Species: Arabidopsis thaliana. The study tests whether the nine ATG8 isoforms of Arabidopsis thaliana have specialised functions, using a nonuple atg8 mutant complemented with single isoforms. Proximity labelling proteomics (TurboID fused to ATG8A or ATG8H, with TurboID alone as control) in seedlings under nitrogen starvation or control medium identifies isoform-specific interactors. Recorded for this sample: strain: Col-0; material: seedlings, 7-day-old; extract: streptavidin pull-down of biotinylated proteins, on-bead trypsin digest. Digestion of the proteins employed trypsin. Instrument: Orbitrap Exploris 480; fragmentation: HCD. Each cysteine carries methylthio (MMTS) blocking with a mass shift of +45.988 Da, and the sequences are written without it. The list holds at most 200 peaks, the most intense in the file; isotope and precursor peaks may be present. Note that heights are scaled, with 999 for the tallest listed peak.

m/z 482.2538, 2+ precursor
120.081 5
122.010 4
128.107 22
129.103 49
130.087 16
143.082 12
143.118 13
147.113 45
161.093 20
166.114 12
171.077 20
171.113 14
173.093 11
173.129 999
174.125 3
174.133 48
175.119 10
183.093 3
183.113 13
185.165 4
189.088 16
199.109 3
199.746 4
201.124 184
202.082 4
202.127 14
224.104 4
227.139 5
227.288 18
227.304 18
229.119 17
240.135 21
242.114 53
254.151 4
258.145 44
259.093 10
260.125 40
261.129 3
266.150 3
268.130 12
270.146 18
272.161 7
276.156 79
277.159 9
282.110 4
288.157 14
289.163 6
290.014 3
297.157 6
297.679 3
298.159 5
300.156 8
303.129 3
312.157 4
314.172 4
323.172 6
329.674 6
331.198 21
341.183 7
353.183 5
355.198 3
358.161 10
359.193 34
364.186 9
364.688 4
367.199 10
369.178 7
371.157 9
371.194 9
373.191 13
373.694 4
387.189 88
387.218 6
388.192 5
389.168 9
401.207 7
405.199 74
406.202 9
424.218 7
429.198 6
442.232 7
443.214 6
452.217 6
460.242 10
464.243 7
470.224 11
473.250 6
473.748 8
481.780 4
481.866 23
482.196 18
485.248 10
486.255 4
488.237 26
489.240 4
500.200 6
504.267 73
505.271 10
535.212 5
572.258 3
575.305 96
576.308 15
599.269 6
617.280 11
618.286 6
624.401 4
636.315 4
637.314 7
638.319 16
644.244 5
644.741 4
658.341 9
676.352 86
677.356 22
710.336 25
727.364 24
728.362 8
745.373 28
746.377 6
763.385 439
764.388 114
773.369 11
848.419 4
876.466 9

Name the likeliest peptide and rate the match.
  SLSTAVEEK 99%

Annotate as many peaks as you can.
a2	173.129
y7	763.385
b2	201.124
y7 M+1	764.388
y5	575.305
y3-H2O	387.189
y6	676.352
y2	276.156
y3	405.199
y4	504.267
internal STA-H2O	242.114
y1-H2O	129.103
a2 M+1	174.133
y1	147.113
y2-H2O	258.145
internal STA	260.125
internal STAV	359.193
y7-H2O	745.373
y6 M+1	677.356
internal ST-H2O	171.077
internal ST-CO	161.093
b3-H2O	270.146
internal VE	229.119
internal ST	189.088
y1-NH3	130.087
y5 M+1	576.308
b3	288.157
internal AV	171.113
b2 M+1	202.127
internal AV-CO	143.118
y7-H2O++	373.191
b2-H2O	183.113
internal TA	173.093
y4 M+1	505.271
internal EE	259.093
internal VEE	358.161
b5	460.242
y2 M+1	277.159
y8	876.466
y6-H2O	658.341
y3 M+1	406.202
b4-H2O	371.194
internal AVE	300.156
internal TAVE	401.207
internal TAV	272.161
b5-H2O	442.232
prec-H2O++	473.250
y6-H2O++	329.674
internal AVEE	429.198
y7-H2O M+1	746.377
y3-H2O M+1	388.192
internal TAV-H2O	254.151
y4-H2O	486.255
y7-H2O++ M+1	373.694
internal STA M+1	261.129